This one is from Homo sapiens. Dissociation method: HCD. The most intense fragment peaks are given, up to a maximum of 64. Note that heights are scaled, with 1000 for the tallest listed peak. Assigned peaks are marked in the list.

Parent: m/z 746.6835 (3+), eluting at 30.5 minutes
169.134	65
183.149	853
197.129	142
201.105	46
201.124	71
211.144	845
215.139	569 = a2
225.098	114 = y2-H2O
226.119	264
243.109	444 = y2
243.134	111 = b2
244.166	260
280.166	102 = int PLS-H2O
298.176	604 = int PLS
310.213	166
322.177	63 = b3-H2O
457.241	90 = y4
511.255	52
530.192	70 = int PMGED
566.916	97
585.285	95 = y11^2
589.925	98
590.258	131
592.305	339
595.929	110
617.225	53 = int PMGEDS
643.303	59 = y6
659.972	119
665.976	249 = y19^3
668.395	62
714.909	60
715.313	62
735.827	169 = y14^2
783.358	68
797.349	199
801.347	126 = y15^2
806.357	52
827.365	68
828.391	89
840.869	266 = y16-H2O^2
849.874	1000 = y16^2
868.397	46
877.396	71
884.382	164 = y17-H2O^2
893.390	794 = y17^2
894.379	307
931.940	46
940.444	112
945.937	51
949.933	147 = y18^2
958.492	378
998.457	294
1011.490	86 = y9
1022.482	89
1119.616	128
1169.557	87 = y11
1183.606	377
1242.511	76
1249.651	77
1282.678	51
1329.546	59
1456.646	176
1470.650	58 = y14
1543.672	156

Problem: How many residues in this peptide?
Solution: 21 residues long.

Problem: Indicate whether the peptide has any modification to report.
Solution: The answer is no.

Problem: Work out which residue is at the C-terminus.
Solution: S, serine.

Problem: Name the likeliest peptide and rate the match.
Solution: EIPLSPMGEDSAPRDADTLHS
Probability correct: 0.99